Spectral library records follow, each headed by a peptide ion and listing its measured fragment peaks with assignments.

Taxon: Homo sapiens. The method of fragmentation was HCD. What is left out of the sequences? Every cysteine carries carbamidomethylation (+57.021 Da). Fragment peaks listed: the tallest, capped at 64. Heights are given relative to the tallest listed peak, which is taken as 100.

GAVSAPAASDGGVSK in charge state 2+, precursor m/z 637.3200
129.102 4 y1-H2O
141.101 1 int AP-CO
147.113 1 y1
169.096 2 int AP
171.075 1
183.112 5
187.108 2 int VS
198.087 4
216.097 2
224.103 2
227.102 2
228.133 6 b3
234.144 2 y2
240.134 6 int APA
241.129 1
244.163 1
254.151 1
259.138 2
269.124 26
287.135 11
297.156 8 b4-H2O
315.166 2 b4
323.170 8
327.166 1 int SAPA
340.197 5
341.180 2
358.208 7 a5
366.175 1
368.193 10 b5-H2O
386.202 7 b5
442.196 1
444.724 22 y10^2
447.256 9 y5
480.242 2 y11^2
482.951 1
484.943 1
556.238 1
627.311 2
649.316 7 y7
655.306 2
668.035 1
673.626 1
705.486 2
716.298 4
720.352 10 y8
742.350 2
780.811 2
781.338 2
791.385 7 y9
813.374 1
845.345 1
870.430 2 y10-H2O
888.441 100 y10
959.473 8 y11
1046.513 19 y12
Confidence in the match: secure, 99%

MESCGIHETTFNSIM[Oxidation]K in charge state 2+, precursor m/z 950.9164
104.054 5 Imm-M
110.072 6 Imm-H
127.039 7
129.103 16 y1-H2O
130.087 6 y1-NH3
145.050 8
147.113 12 y1
163.060 7
212.140 7
221.302 7
230.150 28 y2-CH4SO
233.096 8 a2
261.091 14 b2
276.138 8 y2-H2O
294.149 54 y2
305.092 5 int SCG
343.234 4 y3-CH4SO
348.123 7 b3
407.233 8 y3
430.267 6 y4-CH4SO
494.266 9 y4
544.311 6 y5-CH4SO
565.176 8 b5
580.292 4 y10-CH4SO^2
608.308 8 y5
612.292 7 y10^2
650.265 12 a6
678.259 7 b6
738.799 13 b13-H2O^2
745.359 5 y13-CH4SO^2
747.804 8 b13^2
755.376 5 y6
777.360 5 y13^2
787.324 9 a7
788.875 18 y14-CH4SO^2
792.429 5 y7-CH4SO
815.318 21 b7
820.876 15 y14^2
853.398 5 y15-CH4SO^2
856.426 6 y7
885.400 5 y15^2
893.475 12 y8-CH4SO
901.408 4
909.914 13
918.918 100 prec-CH4SO^2
941.910 10 prec-H2O^2
944.362 18 b8
957.472 13 y8
1022.518 15 y9-CH4SO
1045.408 10 b9
1069.504 7
1086.516 13 y9
1146.459 6 b10
1159.577 26 y10-CH4SO
1223.575 27 y10
1252.077 4
1275.517 4 b11-H2O
1293.524 7 b11
1407.567 8 b12
1476.594 9 b13-H2O
1494.600 11 b13
1579.696 4 a14
1589.677 8 b14-H2O
1607.686 9 b14
Confidence in the match: secure, 99%

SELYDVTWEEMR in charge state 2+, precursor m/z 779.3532
125.906 5
136.076 20 Imm-Y
141.788 6
144.363 6
150.866 6
175.119 9 y1
189.087 35 a2
203.975 6
217.083 100 b2
233.129 8
249.161 9
256.428 9
272.241 8
284.010 15
330.167 55 b3
392.180 16 int LYD
461.210 10
564.242 10 y4
608.263 11 b5
750.324 46 y5
755.643 11
826.824 10
851.367 100 y6
930.480 13
950.450 41 y7
1065.484 94 y8
1066.473 48
1228.529 77 y9
1341.623 17 y10
Confidence in the match: secure, 99%

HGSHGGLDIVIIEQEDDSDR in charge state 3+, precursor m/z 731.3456
110.071 20 Imm-H
120.081 33
129.102 11
130.065 5
133.043 10
136.075 12
143.118 16 int GL-CO
147.112 6
159.091 32
171.112 8 int GL
173.128 13
175.118 26 y1
183.148 6
185.164 5
199.180 13 int II-CO
201.122 16
215.139 10 int IE-CO
223.107 7
227.174 6 int II
229.154 58
234.123 30
240.097 8
243.132 8 int IE
258.108 5 b6-H2O^2
262.118 15
273.133 6
284.102 11
301.128 28
343.197 7
344.199 9
361.185 8
377.177 22 y3
381.168 100 b8^2
388.205 10
415.141 8
423.713 22
437.710 100 b9^2
457.226 5
473.248 13
487.245 79 b10^2
492.203 18 y4
502.248 14
538.276 12
543.788 21 b11^2
590.326 7
607.229 18 y5
736.272 24 y6
761.327 26 b8
762.320 10
788.427 6
847.303 11 y7-NH3
864.327 28 y7
874.414 25 b9
898.555 5
913.465 6
945.484 5 a10
973.481 44 b10
975.346 11
993.372 44 y8
1086.562 22 b11
1100.614 12
1106.454 38 y9
1199.666 10
1219.543 20 y10
Confidence in the match: secure, 99%

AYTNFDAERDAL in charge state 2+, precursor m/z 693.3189
101.071 10
102.055 6 Imm-E
110.071 7
120.080 18 Imm-F
129.066 7
129.102 12
130.086 3
132.102 7 y1
136.075 100 Imm-Y
147.113 11
159.112 7
173.055 31
175.118 11
185.092 3
185.164 8
187.107 6
198.087 9 int TN-H2O
200.102 11
207.112 87 a2
213.159 6
216.097 24 int TN
228.133 8
235.107 41 b2
237.123 3 int YT-CO
242.149 7
244.093 11
251.149 3
254.149 9
260.197 5
261.119 4
265.117 7 int YT
286.140 8
292.128 6
311.134 3
318.143 12 b3-H2O
329.144 3
336.156 11 b3
342.202 3
354.142 5
359.191 6
372.149 13
397.252 7
468.292 5
472.211 7 int DAER
474.265 15 y4
485.235 8
603.310 13 y5
667.388 10
674.344 50 y6
691.348 7
725.385 10
738.425 13
755.371 6
767.471 11
789.372 53 y7
838.502 7
901.487 19
936.441 37 y8
938.426 3
1014.568 6
1033.459 6 y9-NH3
1050.482 26 y9
1134.493 3 y10-NH3
1151.527 30 y10
Confidence in the match: secure, 99%